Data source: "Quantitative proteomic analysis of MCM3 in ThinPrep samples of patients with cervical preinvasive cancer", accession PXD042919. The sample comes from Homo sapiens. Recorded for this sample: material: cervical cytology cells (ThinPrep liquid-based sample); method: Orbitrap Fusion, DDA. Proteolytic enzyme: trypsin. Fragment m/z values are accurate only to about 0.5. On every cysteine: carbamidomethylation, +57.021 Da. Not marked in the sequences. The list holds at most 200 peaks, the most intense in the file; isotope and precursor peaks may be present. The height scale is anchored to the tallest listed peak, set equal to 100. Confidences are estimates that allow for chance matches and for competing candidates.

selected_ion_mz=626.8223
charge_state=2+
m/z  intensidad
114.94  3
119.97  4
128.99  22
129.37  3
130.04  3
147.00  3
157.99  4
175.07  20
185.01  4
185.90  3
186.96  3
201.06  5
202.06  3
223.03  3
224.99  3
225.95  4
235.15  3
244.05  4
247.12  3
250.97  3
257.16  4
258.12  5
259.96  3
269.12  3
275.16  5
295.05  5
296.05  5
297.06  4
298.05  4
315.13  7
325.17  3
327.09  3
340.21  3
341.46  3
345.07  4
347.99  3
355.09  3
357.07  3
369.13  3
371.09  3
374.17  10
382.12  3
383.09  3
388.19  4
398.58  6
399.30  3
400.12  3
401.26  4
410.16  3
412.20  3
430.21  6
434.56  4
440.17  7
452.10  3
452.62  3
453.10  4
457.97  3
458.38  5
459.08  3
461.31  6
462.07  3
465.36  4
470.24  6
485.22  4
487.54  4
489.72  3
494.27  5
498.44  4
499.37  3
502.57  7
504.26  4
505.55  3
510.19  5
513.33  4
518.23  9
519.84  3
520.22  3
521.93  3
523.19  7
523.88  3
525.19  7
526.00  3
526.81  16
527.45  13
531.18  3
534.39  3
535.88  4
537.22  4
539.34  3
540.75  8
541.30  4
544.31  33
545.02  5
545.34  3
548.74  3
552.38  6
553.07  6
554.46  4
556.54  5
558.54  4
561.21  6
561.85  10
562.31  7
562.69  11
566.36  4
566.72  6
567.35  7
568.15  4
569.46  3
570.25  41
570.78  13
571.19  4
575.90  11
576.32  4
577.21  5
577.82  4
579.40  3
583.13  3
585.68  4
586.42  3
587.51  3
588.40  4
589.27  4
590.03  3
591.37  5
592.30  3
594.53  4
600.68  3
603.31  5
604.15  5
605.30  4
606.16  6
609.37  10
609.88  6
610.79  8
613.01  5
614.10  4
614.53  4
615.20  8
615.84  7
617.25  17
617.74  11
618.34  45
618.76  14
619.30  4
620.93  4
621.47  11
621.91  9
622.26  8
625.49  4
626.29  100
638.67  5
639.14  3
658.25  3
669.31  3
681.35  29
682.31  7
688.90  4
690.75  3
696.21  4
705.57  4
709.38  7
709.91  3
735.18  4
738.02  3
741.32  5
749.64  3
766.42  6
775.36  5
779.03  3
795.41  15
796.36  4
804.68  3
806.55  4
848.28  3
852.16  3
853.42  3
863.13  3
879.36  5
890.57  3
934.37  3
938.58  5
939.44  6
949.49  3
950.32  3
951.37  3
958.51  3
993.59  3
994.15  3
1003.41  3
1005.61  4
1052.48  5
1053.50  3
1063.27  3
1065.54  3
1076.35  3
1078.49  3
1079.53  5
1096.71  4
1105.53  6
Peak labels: 175.07 -> y1+ +R, 374.17 -> y3+ +AQ, 544.31 -> y5+ +GI, 681.35 -> y6+ +H, 795.41 -> y7+ +N, 1052.48 -> y9+ +NE[Methyl], 526.81 -> y9++, 570.25 -> y10++ +S, 201.06 -> b2+ +LS, 315.13 -> b3+ +N, 709.38 -> b6+ +E[Methyl]NH, 766.42 -> b7+ +G, 879.36 -> b8+ +I, 1078.49 -> b10+ +AQ, 440.17 -> b4-H2O+, 430.21 -> a4+, 617.74 -> prec-H2O++, 682.31 -> y6+ isotope, 796.36 -> y7+ isotope, 1053.50 -> y9+ isotope
Potential peptides: {"LSNE[Methyl]NHGIAQR": "good"}
Modifications: methylation on E4
Molecular formula: C51H85N19O18
Precursor error: -1.6 ppm
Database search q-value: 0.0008
Observed mass: 1251.630 Da
Order not fixed by the main ion series: A9-Q10